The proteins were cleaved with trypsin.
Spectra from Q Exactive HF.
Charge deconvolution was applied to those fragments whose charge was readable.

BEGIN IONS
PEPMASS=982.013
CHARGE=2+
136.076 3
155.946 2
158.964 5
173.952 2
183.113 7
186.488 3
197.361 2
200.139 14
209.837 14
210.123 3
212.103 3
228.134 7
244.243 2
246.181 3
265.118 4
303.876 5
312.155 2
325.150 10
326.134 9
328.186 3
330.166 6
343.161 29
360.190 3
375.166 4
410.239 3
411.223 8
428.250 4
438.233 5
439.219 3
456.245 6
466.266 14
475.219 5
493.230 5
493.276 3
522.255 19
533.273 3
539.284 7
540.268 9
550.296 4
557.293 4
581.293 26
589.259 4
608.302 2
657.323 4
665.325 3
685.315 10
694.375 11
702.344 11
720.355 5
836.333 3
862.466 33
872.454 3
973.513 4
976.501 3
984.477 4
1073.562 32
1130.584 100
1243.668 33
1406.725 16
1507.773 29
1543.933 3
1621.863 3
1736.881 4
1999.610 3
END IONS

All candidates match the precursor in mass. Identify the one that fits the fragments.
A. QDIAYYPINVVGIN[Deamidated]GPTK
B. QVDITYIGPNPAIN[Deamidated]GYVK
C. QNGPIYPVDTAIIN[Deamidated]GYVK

Which one? B, QVDITYIGPNPAIN[Deamidated]GYVK. Ion matches (b and y): 0 for A, 16 for B and 5 for C.

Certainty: very high
Marked peaks: 136.08 (immonium Y); 200.14 (a_2); 210.12 (b_2-H2O); 212.10 (int(PN)); 228.13 (b_2); 246.18 (y_2); 265.12 (int(TY)); 312.16 (int(DIT-H2O)); 325.15 (b_3-H2O); 326.13 (b_3-NH3); 328.19 (int(VDI)); 330.17 (int(DIT)); 343.16 (b_3); 428.25 (a_4); 438.23 (b_4-H2O); 439.22 (b_4-NH3); 456.25 (b_4); 466.27 (y_4); 493.23 (int(DITY)); 493.28 (int(PNPAI)); 539.28 (b_5-H2O); 540.27 (b_5-NH3); 557.29 (b_5); 581.29 (y_5); 608.30 (int(PNPAIN[Deamidated])); 694.38 (y_6); 702.34 (b_6-H2O); 720.36 (b_6); 862.47 (y_8); 872.45 (b_8-H2O); 976.50 (y_9); 1073.56 (y_10); 1130.58 (y_11); 1243.67 (y_12); 1406.73 (y_13); 1507.77 (y_14)